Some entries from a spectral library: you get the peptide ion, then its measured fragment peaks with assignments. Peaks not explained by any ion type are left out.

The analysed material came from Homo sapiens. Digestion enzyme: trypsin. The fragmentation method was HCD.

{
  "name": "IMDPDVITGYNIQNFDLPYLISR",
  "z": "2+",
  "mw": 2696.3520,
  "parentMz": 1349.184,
  "masses": [175.119, 213.087, 262.151, 312.156, 328.114, 360.159, 375.235, 425.241, 427.183, 488.320, 526.287, 572.239, 643.310, 671.307, 748.436, 784.391, 861.520, 885.438, 942.460, 976.545, 1105.517, 1123.615, 1169.607, 1219.565, 1237.658, 1332.648, 1333.642, 1365.719, 1478.806, 1479.808, 1592.843, 1755.908, 1812.926, 1913.975, 2027.060],
  "heights": [108, 68, 593, 309, 90, 176, 302, 210, 139, 218, 71, 119, 76, 650, 1000, 393, 381, 116, 79, 188, 103, 132, 172, 86, 260, 71, 74, 311, 145, 157, 327, 158, 398, 620, 264],
  "annotation": ["y1", "int DP", "y2", "int PDV", "int DPD", "b3", "y3", "int PDVI", "int DPDV", "y4", "int PDVIT", "b5", "a6", "b6", "y6", "b7", "y7", "b8", "b9", "y8", "b10", "y9", "y20²⁺", "b11", "y10", "b12", "b12 iso1", "y11", "y12", "y12 iso1", "y13", "y14", "y15", "y16", "y17"]
}
ID confidence: confident, 99%